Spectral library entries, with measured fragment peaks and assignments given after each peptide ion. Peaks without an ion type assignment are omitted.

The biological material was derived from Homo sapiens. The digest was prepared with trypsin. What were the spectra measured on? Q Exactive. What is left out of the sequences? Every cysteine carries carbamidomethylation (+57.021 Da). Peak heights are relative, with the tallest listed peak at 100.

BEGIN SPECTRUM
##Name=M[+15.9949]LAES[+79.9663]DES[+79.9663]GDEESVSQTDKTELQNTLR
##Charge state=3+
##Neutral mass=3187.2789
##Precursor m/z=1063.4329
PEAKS
175.119,"12" [y1];
197.129,"19" [b2-CH4SO];
233.131,"100" [a2];
261.126,"72" [b2];
268.166,"20" [b3-CH4SO];
332.164,"51" [b3];
389.247,"6" [y3];
461.206,"6" [b4];
503.297,"8" [y4];
551.815,"24" [y9++];
631.357,"14" [y5];
659.852,"6" [y11++];
715.374,"7" [y12-NH3++];
744.438,"13" [y6];
767.394,"47" [y13++];
816.941,"7" [y14++];
860.446,"54" [y15++];
873.476,"23" [y7];
974.527,"53" [y8];
980.980,"8" [y17-NH3++];
989.489,"51" [y17++];
1075.512,"47" [y19++];
1110.020,"11" [y20-H3PO4++];
1174.548,"47" [y21-H3PO4++];
1217.666,"12" [y10];
1533.795,"36" [y13]
END SPECTRUM
Match probability: 99%